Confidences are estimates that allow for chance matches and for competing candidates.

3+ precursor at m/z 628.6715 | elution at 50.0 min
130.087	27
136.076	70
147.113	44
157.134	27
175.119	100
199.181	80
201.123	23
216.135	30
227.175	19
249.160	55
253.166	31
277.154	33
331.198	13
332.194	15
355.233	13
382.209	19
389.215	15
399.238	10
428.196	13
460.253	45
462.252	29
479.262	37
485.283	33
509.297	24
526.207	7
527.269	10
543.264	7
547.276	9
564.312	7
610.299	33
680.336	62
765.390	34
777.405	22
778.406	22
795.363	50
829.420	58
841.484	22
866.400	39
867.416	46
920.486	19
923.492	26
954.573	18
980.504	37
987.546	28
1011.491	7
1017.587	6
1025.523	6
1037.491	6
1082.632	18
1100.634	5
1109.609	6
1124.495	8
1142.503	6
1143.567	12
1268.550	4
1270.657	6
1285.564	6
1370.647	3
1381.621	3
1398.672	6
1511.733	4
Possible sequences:
- LIQMQPNRDATENLIK, probability 90%
Mods: none | Formula: C80H138N24O26S | Bond coverage: 4 of 15 | Source protein: Testis-expressed protein 10 (Tex10, Q3URQ0) | Taxon: Mus musculus | Order taken from the database: M4-N13
Interpreted peaks:
147.11  y1
765.39  y13(2+)
829.42  y14(2+)
227.18  b2
355.23  b3
1511.73  b13
130.09  y1-NH3
199.18  a2
Looks chimeric with: IYISNTFSPSK (2+), giving b2 277.15, y3 331.20, y8 867.42, y9 980.50, y10 1143.57

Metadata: The sample originates from Mus musculus. Sample details: material: nuclear extract; extract: GFP-trap immunoprecipitate. Peptides were produced with trypsin as the protease. Spectra were acquired by HCD fragmentation; the instrument was Q Exactive HF-X.